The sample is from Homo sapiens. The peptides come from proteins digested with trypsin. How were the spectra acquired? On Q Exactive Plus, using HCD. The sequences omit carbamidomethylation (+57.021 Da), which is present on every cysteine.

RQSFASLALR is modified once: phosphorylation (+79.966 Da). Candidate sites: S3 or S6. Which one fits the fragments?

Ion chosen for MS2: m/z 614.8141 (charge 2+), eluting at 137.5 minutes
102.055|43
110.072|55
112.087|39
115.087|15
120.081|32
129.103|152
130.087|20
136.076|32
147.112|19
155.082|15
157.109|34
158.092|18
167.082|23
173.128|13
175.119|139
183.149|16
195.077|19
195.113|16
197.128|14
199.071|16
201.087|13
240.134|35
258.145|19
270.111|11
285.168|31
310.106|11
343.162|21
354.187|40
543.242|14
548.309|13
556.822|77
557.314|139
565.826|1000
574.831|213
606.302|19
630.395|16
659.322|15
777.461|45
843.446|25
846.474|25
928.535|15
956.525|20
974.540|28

Site assignment: S3 (RQS[Phospho]FASLALR). ion(s): y6 at 630.395 and y7 at 777.461 | fits: S3 | does not fit: S6.

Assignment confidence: firm
Peaks accounted for: y1 (175.119); y6 (630.395); y7 (777.461); b2 (285.168); y1-18 (157.109); y1-17 (158.092); y8-98 (846.474); y9-98 (974.540); b3-98 (354.187); b6-98 (659.322); b8-98 (843.446); b9-98 (956.525); precursor-98(2+) (565.826); precursor-17(2+) (606.302); immonium R-17 (112.087); immonium F (120.081)